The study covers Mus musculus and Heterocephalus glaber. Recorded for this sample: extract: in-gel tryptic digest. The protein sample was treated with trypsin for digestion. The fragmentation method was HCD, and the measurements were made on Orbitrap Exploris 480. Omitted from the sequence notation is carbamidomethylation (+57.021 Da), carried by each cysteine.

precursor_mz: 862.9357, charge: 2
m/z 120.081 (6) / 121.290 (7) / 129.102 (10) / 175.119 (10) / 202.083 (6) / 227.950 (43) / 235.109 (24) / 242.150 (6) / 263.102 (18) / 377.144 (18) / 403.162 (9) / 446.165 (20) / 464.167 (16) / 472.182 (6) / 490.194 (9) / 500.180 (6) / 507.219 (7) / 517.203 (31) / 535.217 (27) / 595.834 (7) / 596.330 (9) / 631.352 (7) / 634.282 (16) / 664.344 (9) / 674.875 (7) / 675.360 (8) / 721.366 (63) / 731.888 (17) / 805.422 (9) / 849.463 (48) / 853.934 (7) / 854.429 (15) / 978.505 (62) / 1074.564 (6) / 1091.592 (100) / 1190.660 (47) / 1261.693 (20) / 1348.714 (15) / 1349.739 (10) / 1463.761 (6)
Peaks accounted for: y1 +R at 175.119; y6 at 664.344; y7 +G at 721.366; y8 +K at 849.463; y9 +E at 978.505; y10 +L at 1091.592; y11 +V at 1190.660; y11++ at 595.834; y12 +A at 1261.693; y12++ at 631.352; y13 +S at 1348.714; y13++ at 674.875; y14++ +N at 731.888; y15++ +F at 805.422; b2 +DF at 263.102; b3 +N at 377.144; b5 +SA at 535.217; b6 +V at 634.282; y10-NH3 at 1074.564; b4-H2O at 446.165; b5-H2O at 517.203; a2 at 235.109; a5 at 507.219; precursor-H2O++ at 853.934; precursor-NH3++ at 854.429; int. NS at 202.083; immonium F at 120.081
First choice: DFNSAVLEKGSLSAMR
Certainty: 0.99
Mods: none | Calculated mass: 1723.8563 Da | Precursor mass error: +0.3 ppm | Cleavages seen: 11 of 15 | From protein: Glutathione S-transferase kappa (Gstk1, A0AAX6RII6) | Residues: 86-101 | Neutral mass: 1723.857 Da | Residues whose order the peaks leave open: S11-M15